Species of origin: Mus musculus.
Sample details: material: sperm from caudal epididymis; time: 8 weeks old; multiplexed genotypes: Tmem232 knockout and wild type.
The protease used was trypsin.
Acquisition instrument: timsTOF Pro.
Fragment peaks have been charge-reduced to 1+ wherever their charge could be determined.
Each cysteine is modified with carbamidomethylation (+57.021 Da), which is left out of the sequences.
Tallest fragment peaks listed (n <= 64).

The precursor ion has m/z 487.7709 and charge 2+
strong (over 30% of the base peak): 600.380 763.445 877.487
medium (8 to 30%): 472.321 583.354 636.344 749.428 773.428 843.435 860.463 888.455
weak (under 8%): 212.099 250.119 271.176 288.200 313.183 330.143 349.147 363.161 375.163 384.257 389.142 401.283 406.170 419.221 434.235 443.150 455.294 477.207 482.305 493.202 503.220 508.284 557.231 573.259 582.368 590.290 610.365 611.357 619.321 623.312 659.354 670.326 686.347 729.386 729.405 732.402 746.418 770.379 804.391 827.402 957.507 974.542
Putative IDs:
  PNYQALLR: confident
PTMs: none | Calculated monoisotopic mass: 973.5345 Da | Precursor error: -7.4 ppm | Share of listed intensity explained: 69% | Cleavages seen: 6 of 7 | Source protein: Collagen alpha-1(VI) chain (Col6a1, Q04857) | Organism: Mus musculus | Cleavage: one end was not made by the enzyme
Ion assignments:
212.099: b2
271.176: y2-NH3
288.200: y2
313.183: int(QAL)
363.161: int(YQA)
375.163: b3
384.257: y3-NH3
401.283: y3
406.170: int(NYQ)
455.294: y4-NH3
472.321: y4
477.207: int(NYQA)
503.220: b4
557.231: b5-NH3
583.354: y5-NH3
600.380: y5
746.418: y6-NH3
763.445: y6
860.463: y7-NH3
877.487: y7